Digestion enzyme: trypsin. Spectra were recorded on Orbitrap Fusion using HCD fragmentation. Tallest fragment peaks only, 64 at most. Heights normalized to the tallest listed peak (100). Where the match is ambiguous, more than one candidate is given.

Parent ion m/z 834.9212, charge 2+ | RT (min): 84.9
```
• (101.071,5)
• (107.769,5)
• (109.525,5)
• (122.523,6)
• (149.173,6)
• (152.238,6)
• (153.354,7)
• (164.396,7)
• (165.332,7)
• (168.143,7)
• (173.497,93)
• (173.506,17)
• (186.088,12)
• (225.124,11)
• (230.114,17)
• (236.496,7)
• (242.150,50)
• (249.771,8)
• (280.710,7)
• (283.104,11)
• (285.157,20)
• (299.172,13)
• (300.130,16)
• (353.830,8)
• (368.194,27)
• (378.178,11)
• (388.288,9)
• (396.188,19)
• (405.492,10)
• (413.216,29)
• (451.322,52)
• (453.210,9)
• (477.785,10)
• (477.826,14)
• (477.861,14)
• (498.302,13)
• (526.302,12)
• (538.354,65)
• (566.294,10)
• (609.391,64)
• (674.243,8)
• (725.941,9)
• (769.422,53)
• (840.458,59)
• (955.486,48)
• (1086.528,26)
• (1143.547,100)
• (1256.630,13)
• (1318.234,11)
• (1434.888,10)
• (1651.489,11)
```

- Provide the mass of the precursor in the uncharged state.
  The neutral mass is 1667.828 Da, from (m/z − 1.00728) × 2.

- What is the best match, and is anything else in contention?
  LQGNIGMDAC(cam)ASK(tmtpro) (near certain)

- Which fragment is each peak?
  1143.547 y8; 538.354 y2; 609.391 y3; 840.458 y5; 769.422 y4; 451.322 y1; 242.150 b2; 955.486 y6; 413.216 b4; 1086.528 y7; 285.157 internal GNI; 396.188 b4-NH3; 300.130 internal QGN; 299.172 b3; 498.302 a5; 1256.630 y9; 186.088 internal QG; 526.302 b5; 225.124 b2-NH3; 566.294 b6-NH3; 101.071 immonium Q

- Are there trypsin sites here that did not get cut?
  No, none.

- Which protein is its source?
  AHNAK nucleoprotein (Ahnak, E9Q616), residues 397 to 409.

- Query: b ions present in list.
  b2, b3, b4 and b5.